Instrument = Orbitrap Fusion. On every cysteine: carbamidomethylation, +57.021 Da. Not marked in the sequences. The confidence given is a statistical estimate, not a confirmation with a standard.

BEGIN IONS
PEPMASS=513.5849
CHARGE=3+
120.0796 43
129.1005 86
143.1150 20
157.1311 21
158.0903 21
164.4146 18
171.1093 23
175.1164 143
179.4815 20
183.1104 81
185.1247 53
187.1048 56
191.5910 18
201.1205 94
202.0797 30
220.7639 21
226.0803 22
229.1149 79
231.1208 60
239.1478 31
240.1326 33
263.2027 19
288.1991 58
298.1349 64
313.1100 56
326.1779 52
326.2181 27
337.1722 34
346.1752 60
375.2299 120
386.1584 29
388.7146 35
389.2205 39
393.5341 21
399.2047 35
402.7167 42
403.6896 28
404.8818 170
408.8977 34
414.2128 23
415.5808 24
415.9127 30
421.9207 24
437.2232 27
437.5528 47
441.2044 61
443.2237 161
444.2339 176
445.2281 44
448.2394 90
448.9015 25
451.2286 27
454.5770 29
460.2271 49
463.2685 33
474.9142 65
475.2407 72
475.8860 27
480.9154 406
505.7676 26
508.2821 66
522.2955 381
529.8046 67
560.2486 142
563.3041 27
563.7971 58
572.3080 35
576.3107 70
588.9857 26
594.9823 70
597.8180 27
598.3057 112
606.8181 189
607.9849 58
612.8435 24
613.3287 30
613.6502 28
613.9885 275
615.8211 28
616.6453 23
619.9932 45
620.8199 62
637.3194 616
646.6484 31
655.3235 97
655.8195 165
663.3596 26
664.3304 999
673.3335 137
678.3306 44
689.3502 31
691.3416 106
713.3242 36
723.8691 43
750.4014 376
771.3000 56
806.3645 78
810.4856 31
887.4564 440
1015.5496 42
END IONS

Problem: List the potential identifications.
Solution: LDS[Phospho]QKHIDFSLR - confident, 99%

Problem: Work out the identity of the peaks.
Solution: 120.0796 is immonium F, 158.0903 is y1-NH3, 175.1164 is y1, 201.1205 is a2, 229.1149 is b2, 288.1991 is y2, 298.1349 is b3-H3PO4, 346.1752 is b6-H3PO4++, 375.2299 is y3, 386.1584 is b6-H2O++, 402.7167 is b7-H3PO4++, 444.2339 is y7++, 460.2271 is b8-H3PO4++, 475.8860 is y11+++, 480.9154 is parent-H3PO4+++, 508.2821 is y8++, 522.2955 is y4, 563.3041 is y9-H2O++, 563.7971 is y9-NH3++, 572.3080 is y9++, 606.8181 is y10-H3PO4++, 637.3194 is y5, 664.3304 is y11-H3PO4++, 691.3416 is b6-H3PO4, 713.3242 is y11++, 750.4014 is y6, 771.3000 is b6-H2O, 887.4564 is y7, 1015.5496 is y8